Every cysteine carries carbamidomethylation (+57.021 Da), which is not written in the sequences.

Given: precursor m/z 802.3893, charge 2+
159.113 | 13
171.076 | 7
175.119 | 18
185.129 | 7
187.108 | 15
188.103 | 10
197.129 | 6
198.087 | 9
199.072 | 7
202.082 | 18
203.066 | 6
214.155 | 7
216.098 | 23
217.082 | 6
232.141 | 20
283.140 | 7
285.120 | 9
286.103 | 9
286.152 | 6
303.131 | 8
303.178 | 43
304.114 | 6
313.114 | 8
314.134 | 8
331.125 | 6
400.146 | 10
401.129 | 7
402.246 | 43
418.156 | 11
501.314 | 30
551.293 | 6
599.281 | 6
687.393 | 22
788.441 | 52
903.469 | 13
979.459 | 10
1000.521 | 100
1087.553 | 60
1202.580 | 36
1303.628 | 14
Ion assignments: y1 175.119, y2 232.141, y3 303.178, y4 402.246, y5 501.314, y6 687.393, y7 788.441, y8 903.469, y9 1000.521, y10 1087.553, y11 1202.580, y12 1303.628, b2 187.108, y3-NH3 286.152, b3-H2O 283.140, a2 159.113, int NT-CO 188.103, int NT-H2O 198.087, int TD-H2O 199.072, int SN 202.082, int DS 203.066, int NT 216.098, int TD 217.082, int SNT-H2O 285.120, int TDS-H2O 286.103, int SNT 303.131, int TDS 304.114, int NTD-H2O 313.114, int PDT 314.134, int NTD 331.125, int SNTD 418.156, int PDTWV 599.281
Proposed sequence: VSNTDSPDTWVVAGR
Conf.: 99%
Modified residues: none; Theoretical neutral mass: 1602.7638 Da; Intensity explained: 91%; Backbone bonds with an ion: 13 of 14; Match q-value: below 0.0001; Residues whose order the peaks leave open: V1-S2

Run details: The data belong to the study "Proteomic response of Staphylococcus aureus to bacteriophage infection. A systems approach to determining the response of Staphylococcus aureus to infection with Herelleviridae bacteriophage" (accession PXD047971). The analysed material came from Staphylococcus aureus. Conditions of this sample: strain: SA191REV (sequence type 239); material: cells; medium: LB. Proteolytic enzyme: trypsin. MS used: Q Exactive HF.